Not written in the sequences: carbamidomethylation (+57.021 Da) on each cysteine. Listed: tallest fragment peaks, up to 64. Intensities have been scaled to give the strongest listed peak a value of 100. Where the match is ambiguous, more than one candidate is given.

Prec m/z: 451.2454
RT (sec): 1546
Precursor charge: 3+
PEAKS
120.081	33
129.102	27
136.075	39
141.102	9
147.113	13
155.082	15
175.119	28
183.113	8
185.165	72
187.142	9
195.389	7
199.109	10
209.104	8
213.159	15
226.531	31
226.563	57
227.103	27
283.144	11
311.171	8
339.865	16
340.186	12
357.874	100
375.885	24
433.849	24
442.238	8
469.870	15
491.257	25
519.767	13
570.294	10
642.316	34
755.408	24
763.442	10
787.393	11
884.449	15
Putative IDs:
#1 VLTGPEIAEHASK, probability 99%
Modifications: none
Mass error: +0.0 ppm
Intensity explained: 36%
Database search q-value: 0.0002
Residues the ladder does not order: V1-L2, A8-E9, H10-S12
Marked peaks: a2 (185.165), y6 (642.316), y1-H2O (129.102), y9²⁺ (491.257), y7 (755.408), b2 (213.159), y8 (884.449), y10²⁺ (519.767), y1 (147.113), internal PEI (340.186), b8-H2O (763.442), y11²⁺ (570.294), y4 (442.238)

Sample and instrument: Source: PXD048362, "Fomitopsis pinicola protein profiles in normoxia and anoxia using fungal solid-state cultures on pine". The sample under study is from Fomitopsis pinicola. Proteins were digested with trypsin. The data come from Orbitrap Exploris 480.